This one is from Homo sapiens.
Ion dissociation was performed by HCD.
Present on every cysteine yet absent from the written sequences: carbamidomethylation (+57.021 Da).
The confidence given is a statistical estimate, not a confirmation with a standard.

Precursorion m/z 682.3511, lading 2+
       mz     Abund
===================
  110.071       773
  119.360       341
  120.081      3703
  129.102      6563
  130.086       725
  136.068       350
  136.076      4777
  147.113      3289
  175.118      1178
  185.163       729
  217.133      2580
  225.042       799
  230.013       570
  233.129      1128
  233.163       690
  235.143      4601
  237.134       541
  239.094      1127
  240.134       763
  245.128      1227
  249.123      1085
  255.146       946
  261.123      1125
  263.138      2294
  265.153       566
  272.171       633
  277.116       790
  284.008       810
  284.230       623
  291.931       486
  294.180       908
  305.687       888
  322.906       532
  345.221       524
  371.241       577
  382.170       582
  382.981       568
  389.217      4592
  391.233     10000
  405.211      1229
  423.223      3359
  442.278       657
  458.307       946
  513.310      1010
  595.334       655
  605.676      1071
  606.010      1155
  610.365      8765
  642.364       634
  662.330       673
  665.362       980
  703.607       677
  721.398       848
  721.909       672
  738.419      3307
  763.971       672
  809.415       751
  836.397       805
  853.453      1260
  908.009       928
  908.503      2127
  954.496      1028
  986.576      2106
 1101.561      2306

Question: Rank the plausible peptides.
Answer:
- YVFTDQPAAVPR (secure)

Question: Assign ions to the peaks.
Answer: {"120.081": "immonium F", "136.076": "immonium Y", "175.118": "y1+", "235.143": "a2+", "240.134": "int PAA", "245.128": "b2-H2O+", "255.146": "y2-NH3+", "263.138": "b2+", "272.171": "y2+", "305.687": "y6++", "371.241": "y3+", "442.278": "y4+", "513.310": "y5+", "610.365": "y6+", "721.398": "y7-NH3+", "738.419": "y7+", "853.453": "y8+", "954.496": "y9+", "1101.561": "y10+"}